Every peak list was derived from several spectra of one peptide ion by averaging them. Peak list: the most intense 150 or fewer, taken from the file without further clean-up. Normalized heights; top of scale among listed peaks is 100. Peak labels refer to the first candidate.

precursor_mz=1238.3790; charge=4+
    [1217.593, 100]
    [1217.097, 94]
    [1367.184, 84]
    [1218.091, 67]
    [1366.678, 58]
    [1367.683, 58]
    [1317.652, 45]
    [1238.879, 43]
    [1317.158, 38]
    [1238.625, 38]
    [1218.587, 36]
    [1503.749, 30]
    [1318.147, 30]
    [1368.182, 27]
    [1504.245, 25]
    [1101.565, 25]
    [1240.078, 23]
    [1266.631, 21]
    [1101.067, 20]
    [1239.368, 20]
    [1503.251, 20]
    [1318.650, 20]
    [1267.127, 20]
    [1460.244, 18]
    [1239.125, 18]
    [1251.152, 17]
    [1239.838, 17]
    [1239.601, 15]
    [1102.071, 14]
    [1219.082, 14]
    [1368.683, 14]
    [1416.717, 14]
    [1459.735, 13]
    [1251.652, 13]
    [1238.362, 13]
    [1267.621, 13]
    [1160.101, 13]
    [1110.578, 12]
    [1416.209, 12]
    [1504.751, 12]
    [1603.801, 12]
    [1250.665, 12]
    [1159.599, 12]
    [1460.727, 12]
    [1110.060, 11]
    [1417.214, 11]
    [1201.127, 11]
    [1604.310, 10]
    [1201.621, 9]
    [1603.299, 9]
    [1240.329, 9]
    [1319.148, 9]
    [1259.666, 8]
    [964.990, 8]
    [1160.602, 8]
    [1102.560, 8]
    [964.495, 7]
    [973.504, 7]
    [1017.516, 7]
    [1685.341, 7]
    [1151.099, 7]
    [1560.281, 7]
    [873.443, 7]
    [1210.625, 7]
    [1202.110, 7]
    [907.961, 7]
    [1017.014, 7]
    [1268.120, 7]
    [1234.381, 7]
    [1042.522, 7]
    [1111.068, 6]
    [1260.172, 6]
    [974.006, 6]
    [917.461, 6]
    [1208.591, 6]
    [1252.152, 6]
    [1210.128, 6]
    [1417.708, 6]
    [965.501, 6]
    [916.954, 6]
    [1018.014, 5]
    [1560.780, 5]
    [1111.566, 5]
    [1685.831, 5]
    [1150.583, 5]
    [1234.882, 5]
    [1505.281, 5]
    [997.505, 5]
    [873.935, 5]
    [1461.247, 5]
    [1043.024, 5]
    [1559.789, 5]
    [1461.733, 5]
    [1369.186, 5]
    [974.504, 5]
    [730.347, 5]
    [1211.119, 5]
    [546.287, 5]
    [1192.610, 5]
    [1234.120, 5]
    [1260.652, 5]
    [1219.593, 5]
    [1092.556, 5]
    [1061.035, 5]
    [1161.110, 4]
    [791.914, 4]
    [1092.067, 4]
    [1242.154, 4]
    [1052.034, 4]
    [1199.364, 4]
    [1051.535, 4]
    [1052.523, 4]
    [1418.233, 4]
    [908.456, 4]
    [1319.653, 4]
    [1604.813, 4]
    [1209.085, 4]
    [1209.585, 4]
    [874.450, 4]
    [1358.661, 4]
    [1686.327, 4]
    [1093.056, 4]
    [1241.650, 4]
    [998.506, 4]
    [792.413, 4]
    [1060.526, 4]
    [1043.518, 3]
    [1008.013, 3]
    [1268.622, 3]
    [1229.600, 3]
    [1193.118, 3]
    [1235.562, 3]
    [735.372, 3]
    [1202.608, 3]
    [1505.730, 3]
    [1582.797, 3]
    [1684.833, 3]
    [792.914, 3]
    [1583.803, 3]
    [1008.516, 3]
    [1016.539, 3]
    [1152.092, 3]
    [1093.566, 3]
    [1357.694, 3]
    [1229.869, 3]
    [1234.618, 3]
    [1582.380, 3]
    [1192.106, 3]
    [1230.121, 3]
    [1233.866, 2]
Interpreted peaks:
ion	m/z
y5	546.287
b7	730.347
b15^2+	735.372
b16^2+	791.914
b16^2+ 13C	792.413
b16^2+ 13C2	792.914
b17^2+	873.443
b17^2+ 13C	873.935
b17^2+ 13C2	874.450
b18-H2O^2+	907.961
b18-H2O^2+ 13C	908.456
b18^2+	916.954
b18^2+ 13C	917.461
b19-H2O^2+	964.495
b19-H2O^2+ 13C	964.990
b19-H2O^2+ 13C2	965.501
b19^2+	973.504
b19^2+ 13C	974.006
b19^2+ 13C2	974.504
b10	997.505
b10 13C	998.506
b20-H2O^2+	1008.013
b20-H2O^2+ 13C	1008.516
b20^2+	1017.014
b20^2+ 13C	1017.516
b20^2+ 13C2	1018.014
b21-H2O^2+	1051.535
b21-H2O^2+ 13C	1052.034
b21-H2O^2+ 13C2	1052.523
b21^2+	1060.526
b21^2+ 13C	1061.035
b22-H2O^2+	1101.067
b22-H2O^2+ 13C	1101.565
b22-H2O^2+ 13C2	1102.071
b22-H2O^2+ 13C3	1102.560
b22^2+	1110.060
b11	1110.578
b11 13C	1111.566
b23-H2O^2+	1150.583
b23-NH3^2+	1151.099
b23^2+	1159.599
b23^2+ 13C	1160.101
b23^2+ 13C2	1160.602
b23^2+ 13C3	1161.110
b24-H2O^2+	1201.127
b24-H2O^2+ 13C	1201.621
b24-H2O^2+ 13C2	1202.110
b24-H2O^2+ 13C3	1202.608
y22-NH3^2+	1208.591
y22-NH3^2+ 13C	1209.085
y22-NH3^2+ 13C2	1209.585
b24^2+	1210.128
b24^2+ 13C	1210.625
b24^2+ 13C2	1211.119
y22^2+	1217.097
y22^2+ 13C	1217.593
y22^2+ 13C2	1218.091
y22^2+ 13C3	1218.587
precursor-H2O^4+	1233.866
precursor-NH3^4+	1234.120
precursor-NH3^4+ 13C	1234.381
precursor-NH3^4+ 13C2	1234.618
precursor-NH3^4+ 13C3	1234.882
precursor^4+	1238.362
precursor^4+ 13C	1238.625
precursor^4+ 13C2	1238.879
precursor^4+ 13C3	1239.125
b25-H2O^2+	1250.665
b25-H2O^2+ 13C	1251.152
b25-H2O^2+ 13C2	1251.652
b25-H2O^2+ 13C3	1252.152
b25^2+	1259.666
b25^2+ 13C	1260.172
y23^2+	1266.631
y23^2+ 13C	1267.127
y23^2+ 13C2	1267.621
y23^2+ 13C3	1268.120
y24^2+	1317.158
y24^2+ 13C	1317.652
y24^2+ 13C2	1318.147
y24^2+ 13C3	1318.650
y25-H2O^2+	1357.694
y25^2+	1366.678
y25^2+ 13C	1367.184
y25^2+ 13C2	1367.683
y25^2+ 13C3	1368.182
y26^2+	1416.209
y26^2+ 13C	1416.717
y26^2+ 13C2	1417.214
y26^2+ 13C3	1417.708
y27^2+	1459.735
y27^2+ 13C	1460.244
y27^2+ 13C2	1460.727
y27^2+ 13C3	1461.247
y28^2+	1503.251
y28^2+ 13C	1503.749
y28^2+ 13C2	1504.245
y28^2+ 13C3	1504.751
y29^2+	1559.789
y29^2+ 13C	1560.281
y29^2+ 13C2	1560.780
b16	1582.797
b16 13C	1583.803
y30^2+	1603.299
y30^2+ 13C	1603.801
y30^2+ 13C2	1604.310
y30^2+ 13C3	1604.813
y31^2+	1684.833
y31^2+ 13C	1685.341
y31^2+ 13C2	1685.831
y31^2+ 13C3	1686.327
Possible sequences:
- TSGVHTFPAVLQSSGLYSLSSVVTVPSSSLGTQTYIC(cam)NVNHKPSNTK: 0.90
Modifications: carbamidomethylation on C37
Chemical formula: C216H345N59O72S
Calculated mass: 4949.4869 Da
Matched intensity: 86%
Order not fixed by the main ion series: T1-F7, P8-V10, Q12-G15, P26-K42, P43-K47

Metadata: The data were collected using HCD fragmentation.